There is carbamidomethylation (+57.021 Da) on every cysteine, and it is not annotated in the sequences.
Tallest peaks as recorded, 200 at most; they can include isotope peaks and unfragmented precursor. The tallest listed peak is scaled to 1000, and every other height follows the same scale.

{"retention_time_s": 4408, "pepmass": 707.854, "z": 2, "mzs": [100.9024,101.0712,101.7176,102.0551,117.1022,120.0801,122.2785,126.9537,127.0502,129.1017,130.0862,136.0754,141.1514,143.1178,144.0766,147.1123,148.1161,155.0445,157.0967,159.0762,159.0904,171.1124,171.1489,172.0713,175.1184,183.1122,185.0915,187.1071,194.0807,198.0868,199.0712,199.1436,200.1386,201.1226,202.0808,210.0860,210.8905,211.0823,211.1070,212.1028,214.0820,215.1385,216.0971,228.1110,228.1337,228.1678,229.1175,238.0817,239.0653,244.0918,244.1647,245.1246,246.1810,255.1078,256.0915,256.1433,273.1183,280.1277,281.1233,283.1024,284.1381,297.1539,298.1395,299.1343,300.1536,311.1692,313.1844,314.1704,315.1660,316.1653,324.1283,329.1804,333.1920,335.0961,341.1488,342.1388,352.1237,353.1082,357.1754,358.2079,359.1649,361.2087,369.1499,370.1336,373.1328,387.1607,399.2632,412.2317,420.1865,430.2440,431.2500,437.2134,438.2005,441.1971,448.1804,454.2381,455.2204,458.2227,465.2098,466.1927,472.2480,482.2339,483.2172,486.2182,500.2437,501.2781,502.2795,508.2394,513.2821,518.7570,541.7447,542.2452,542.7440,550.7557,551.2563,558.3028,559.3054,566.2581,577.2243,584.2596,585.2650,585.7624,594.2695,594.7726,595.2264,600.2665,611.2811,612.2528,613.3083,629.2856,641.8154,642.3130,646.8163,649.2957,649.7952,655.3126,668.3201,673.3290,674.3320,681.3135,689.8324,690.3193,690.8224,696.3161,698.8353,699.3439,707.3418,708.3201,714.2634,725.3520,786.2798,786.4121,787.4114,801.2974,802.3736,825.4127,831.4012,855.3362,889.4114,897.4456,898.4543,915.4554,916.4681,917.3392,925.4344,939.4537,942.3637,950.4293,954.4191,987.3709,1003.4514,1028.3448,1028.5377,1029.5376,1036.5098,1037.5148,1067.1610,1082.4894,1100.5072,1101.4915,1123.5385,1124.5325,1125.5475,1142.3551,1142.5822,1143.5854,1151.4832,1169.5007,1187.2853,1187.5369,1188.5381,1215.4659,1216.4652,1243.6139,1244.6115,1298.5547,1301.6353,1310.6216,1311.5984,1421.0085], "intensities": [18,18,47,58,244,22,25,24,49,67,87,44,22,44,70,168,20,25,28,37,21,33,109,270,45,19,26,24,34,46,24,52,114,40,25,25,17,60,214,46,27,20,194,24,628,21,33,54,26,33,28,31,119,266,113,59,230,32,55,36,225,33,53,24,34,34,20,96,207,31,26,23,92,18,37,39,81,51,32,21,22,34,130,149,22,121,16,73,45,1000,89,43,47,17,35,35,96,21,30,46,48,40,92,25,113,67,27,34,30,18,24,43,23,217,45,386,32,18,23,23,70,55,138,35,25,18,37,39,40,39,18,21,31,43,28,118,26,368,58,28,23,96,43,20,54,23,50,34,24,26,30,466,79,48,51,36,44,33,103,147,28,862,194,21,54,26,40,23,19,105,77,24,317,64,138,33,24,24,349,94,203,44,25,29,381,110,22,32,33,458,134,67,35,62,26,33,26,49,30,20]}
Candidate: NGTNIEIDGAPWK - firm
Elemental formula: C62H95N17O21
Theoretical neutral mass: 1413.6888 Da
Share of listed intensity explained: 54%
Source protein: Elongation factor P (AXG93_3158s1010, A0A176VM00)
Peak identities: 102.0551 imm. E, 129.1017 y1-H2O, 130.0862 y1-NH3, 144.0766 a2, 147.1123 y1, 148.1161 y1 isotope, 155.0445 b2-NH3, 159.0762 internal GT, 159.0904 imm. W, 172.0713 b2, 198.0868 internal TN-H2O, 200.1386 internal NI-CO, 201.1226 internal ID-CO, 216.0971 internal TN, 228.1337 internal NI, 229.1175 internal ID, 244.0918 internal DGA, 245.1246 a3, 255.1078 b3-H2O, 256.0915 b3-NH3, 256.1433 internal PW-CO, 273.1183 b3, 284.1381 internal PW, 311.1692 internal TNI-H2O, 316.1653 y2-NH3, 329.1804 internal TNI, 333.1920 y2, 357.1754 internal NIE, 359.1649 a4, 369.1499 b4-H2O, 370.1336 b4-NH3, 387.1607 b4, 412.2317 y3-H2O, 430.2440 y3, 431.2500 y3 isotope, 458.2227 internal TNIE, 472.2480 a5, 482.2339 b5-H2O, 483.2172 b5-NH3, 500.2437 b5, 501.2781 y4, 502.2795 y4 isotope, 558.3028 y5, 559.3054 y5 isotope, 611.2811 b6-H2O, 613.3083 y11-H2O(2+), 629.2856 b6, 642.3130 y12-NH3(2+), 655.3126 y6-H2O, 673.3290 y6, 674.3320 y6 isotope, 786.4121 y7, 787.4114 y7 isotope, 897.4456 y8-H2O, 898.4543 y8-H2O isotope, 915.4554 y8, 1028.5377 y9, 1029.5376 y9 isotope, 1142.5822 y10, 1143.5854 y10 isotope

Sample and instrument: Organism of origin: Marchantia polymorpha. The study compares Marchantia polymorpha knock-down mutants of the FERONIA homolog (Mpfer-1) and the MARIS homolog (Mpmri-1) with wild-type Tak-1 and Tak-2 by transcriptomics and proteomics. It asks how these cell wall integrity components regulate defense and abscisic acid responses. Proteolysis: trypsin. Peptides were fragmented with HCD and the spectra were recorded on Q Exactive Plus.